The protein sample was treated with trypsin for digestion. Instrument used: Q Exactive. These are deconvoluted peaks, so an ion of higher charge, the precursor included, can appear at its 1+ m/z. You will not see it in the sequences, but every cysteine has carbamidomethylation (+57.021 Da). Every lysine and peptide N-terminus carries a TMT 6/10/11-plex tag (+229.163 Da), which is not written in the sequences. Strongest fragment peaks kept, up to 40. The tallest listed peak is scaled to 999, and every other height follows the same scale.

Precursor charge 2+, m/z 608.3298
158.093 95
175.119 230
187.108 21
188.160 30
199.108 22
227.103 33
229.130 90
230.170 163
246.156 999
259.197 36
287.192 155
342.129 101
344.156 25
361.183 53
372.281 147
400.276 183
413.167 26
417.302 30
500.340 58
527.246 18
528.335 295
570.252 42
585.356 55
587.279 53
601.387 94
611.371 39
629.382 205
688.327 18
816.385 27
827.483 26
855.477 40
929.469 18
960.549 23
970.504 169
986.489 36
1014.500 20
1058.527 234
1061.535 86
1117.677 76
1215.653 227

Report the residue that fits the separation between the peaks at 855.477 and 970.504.
Gap 115.027: aspartate (D), residue mass 115.027.

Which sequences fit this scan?
1) GIQTPEDAR	99%

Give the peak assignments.
158.093 = y1-NH3+ | 175.119 = y1+ | 199.108 = internal-TP | 227.103 = internal-PE | 229.130 = y2-NH3+ | 230.170 = whole tag | 246.156 = y2+ | 259.197 = a1+ | 287.192 = b1+ | 342.129 = internal-PED | 344.156 = y3-NH3+ | 361.183 = y3+ | 372.281 = a2+ | 400.276 = b2+ | 413.167 = internal-PEDA | 500.340 = a3+ | 528.335 = b3+ | 570.252 = y5-NH3+ | 587.279 = y5+ | 601.387 = a4+ | 611.371 = b4-H2O+ | 629.382 = b4+ | 688.327 = y6+ | 816.385 = y7+ | 827.483 = a6+ | 855.477 = b6+ | 929.469 = y8+ | 970.504 = b7+ | 1215.653 = parent+

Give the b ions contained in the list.
b1, b2, b3, b4, b6 and b7.

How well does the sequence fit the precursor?
The calculated m/z comes out at 608.3302, for an error of -0.6 ppm.